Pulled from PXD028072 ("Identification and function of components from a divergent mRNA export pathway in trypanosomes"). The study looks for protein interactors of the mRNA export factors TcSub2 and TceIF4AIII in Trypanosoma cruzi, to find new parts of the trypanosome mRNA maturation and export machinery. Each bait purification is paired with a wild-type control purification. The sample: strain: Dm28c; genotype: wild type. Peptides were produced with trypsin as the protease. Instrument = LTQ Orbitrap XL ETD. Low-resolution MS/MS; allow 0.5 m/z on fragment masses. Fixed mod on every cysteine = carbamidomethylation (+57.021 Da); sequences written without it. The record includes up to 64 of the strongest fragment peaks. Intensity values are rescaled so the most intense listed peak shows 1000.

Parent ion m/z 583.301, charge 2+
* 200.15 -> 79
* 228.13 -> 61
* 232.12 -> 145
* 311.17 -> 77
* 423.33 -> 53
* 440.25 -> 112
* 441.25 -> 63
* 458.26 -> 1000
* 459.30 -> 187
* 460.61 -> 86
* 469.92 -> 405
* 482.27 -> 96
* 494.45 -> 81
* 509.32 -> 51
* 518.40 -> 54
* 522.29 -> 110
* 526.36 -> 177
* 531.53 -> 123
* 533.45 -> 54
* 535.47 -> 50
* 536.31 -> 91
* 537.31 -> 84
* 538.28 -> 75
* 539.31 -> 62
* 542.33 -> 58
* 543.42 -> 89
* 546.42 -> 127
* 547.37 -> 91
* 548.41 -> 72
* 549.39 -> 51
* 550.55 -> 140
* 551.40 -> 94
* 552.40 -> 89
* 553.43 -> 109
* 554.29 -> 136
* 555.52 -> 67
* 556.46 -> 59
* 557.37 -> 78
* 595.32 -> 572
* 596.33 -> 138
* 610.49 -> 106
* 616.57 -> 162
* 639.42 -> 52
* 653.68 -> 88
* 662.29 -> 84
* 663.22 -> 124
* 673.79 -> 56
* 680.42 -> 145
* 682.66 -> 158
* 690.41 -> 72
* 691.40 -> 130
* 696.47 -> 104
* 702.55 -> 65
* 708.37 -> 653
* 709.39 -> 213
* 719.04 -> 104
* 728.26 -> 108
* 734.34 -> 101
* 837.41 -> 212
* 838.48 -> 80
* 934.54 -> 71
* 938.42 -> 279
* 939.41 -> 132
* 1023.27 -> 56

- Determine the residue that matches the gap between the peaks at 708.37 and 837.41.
  The peaks are 129.04 apart, matching glutamate (E) with residue mass 129.04.

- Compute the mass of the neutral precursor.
  Applying (m/z − 1.00728) × 2 yields 1164.587 Da.

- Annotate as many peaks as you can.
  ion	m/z
y2	232.12
y5	595.32
y6	708.37
y7	837.41
y8	938.42
y8^2	469.92
y9^2	526.36
b2	228.13
b8	934.54
b3-H2O	311.17
b5-NH3	554.29
a2	200.15
a6	680.42
b4-H2O or y4-H2O	440.25
y4 or b4	458.26
b6-NH3 or y6-NH3	691.40
y5 isotope	596.33
y6 isotope	709.39
y7 isotope	838.48
y8 isotope	939.41

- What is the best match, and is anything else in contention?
  NLTELHPEGR [confident]

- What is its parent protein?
  Retrotransposon hot spot (RHS) protein (TCDM_11175, V5B117), residues 751 to 760.